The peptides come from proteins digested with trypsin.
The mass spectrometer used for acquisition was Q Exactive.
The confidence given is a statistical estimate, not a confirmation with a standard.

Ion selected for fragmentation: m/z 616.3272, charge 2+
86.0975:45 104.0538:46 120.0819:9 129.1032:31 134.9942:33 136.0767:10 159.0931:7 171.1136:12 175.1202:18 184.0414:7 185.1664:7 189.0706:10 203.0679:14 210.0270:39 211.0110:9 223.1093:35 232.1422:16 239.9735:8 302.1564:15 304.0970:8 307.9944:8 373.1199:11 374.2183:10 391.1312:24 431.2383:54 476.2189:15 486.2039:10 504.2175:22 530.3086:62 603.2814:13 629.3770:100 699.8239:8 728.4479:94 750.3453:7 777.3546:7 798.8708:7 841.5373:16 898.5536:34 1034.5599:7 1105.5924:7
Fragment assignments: 175.1202 [y1 +R] | 232.1422 [y2 +G] | 374.2183 [y4 +AA] | 431.2383 [y5 +G] | 530.3086 [y6 +V] | 629.3770 [y7 +V] | 728.4479 [y8 +V] | 841.5373 [y9 +L] | 898.5536 [y10 +G] | 203.0679 [b2 +SD] | 391.1312 [b4 +MG] | 504.2175 [b5 +L] | 603.2814 [b6 +V] | 373.1199 [b4-H2O] | 486.2039 [b5-H2O] | 476.2189 [a5] | 171.1136 [GL internal] | 189.0706 [MG internal] | 302.1564 [MGL internal] | 304.0970 [DMG internal] | 86.0975 [Imm-L/I] | 104.0538 [Imm-M]
Sequence: SDMGLVVVGAAGR
Chance of being right: 0.99
Could also be: -
Mods: none
Monoisotopic mass: 1230.6391 Da
Matched intensity: 73%
Order not fixed by the main ion series: S1-D2